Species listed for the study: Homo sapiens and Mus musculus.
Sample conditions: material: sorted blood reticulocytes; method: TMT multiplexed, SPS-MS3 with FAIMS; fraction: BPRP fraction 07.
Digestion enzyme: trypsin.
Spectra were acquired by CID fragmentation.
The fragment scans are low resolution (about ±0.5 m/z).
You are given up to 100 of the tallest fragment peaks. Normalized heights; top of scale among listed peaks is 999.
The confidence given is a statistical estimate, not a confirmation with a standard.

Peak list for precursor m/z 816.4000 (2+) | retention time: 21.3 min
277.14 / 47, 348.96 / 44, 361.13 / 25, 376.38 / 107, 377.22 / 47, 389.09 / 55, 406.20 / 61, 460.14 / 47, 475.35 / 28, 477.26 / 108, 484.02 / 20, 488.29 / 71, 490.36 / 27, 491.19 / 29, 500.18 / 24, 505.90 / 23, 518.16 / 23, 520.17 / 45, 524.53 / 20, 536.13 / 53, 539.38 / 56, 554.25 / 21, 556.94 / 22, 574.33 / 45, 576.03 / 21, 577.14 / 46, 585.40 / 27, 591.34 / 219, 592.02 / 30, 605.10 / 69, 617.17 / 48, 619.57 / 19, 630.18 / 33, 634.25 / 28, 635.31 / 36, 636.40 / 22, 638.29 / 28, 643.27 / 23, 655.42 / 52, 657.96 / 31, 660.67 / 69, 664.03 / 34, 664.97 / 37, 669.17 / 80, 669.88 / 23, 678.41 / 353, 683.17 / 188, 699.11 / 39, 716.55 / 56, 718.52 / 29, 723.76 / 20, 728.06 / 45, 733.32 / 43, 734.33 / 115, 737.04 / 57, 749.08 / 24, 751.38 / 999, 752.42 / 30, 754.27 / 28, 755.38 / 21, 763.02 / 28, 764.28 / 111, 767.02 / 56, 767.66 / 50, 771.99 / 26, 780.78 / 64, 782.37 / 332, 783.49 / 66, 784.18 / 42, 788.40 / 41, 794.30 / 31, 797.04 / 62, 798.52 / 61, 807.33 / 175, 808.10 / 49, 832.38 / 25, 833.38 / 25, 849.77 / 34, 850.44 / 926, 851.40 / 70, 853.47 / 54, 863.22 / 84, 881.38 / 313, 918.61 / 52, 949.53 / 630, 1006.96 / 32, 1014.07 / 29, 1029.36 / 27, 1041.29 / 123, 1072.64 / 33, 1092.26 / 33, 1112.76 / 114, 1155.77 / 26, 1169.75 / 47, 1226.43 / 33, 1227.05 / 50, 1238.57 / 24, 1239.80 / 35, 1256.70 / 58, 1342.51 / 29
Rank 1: FEEGGYVVC[Carbamidomethyl]NTK[TMT6plex] - very high
Molecular formula: C69[13C]4H111N16[15N]O23S | Precursor mass error: -0.6 ppm | Matched intensity: 64% | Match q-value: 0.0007 | Source protein: Galectin-9 (Lgals9, O08573) | Precursor neutral mass: 1630.785 Da | Order not fixed by the main ion series: F1-E2
Labelled peaks:
751.38,y4
850.44,y5
949.53,y6
678.41,y10++
782.37,b7
881.38,b8
591.34,y3
683.17,b6
807.33,prec-H2O++
1041.29,b9
734.33,y4-NH3
1112.76,y7
764.28,b7-H2O
477.26,y2
376.38,y1
851.40,y5 isotope
783.49,b7 isotope
406.20,b3
277.14,b2
574.33,y3-NH3
520.17,b5
733.32,y4-H2O
752.42,y4 isotope
1238.57,b11-H2O